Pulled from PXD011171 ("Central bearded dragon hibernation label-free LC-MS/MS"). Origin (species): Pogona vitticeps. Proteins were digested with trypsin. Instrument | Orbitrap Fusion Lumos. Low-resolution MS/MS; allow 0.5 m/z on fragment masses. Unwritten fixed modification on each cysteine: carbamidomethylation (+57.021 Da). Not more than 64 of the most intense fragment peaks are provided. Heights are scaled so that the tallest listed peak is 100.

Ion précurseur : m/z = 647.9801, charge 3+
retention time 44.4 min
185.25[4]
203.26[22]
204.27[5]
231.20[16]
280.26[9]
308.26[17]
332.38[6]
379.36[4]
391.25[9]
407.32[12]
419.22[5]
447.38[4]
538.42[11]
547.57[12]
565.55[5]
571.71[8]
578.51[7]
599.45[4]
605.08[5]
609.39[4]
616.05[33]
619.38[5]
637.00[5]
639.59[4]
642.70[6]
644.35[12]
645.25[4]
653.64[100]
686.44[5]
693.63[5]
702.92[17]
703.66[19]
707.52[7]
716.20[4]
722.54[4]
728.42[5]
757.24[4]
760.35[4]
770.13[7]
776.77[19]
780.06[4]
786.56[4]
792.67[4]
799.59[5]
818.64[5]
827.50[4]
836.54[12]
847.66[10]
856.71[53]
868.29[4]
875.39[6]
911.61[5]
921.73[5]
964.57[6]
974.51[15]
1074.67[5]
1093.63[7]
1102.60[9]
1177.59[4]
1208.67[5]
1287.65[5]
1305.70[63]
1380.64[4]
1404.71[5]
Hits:
* TECFVPDEKEEFVKGK	0.99
Molecular formula: C86H132N20O29S
Precursor error: -0.3 ppm
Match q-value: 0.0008
From protein: Myosin-6 (LOC110087834, A0ABM5EJ37)
Taxon: Pogona vitticeps
Ion assignments: 203.26: a2, 231.20: b2, 332.38: y3, 391.25: b3, 538.42: b4 or y9-H2O++, 547.57: y9++, 571.71: y14+++, 578.51: y5, 605.08: y10++, 619.38: b5-H2O, 644.35: y11-H2O++, 653.64: y11++, 702.92: y12++, 707.52: y6, 776.77: y13++, 836.54: y7, 847.66: y14-H2O++, 856.71: y14++, 964.57: y8, 1093.63: y9, 1208.67: y10, 1305.70: y11, 1404.71: y12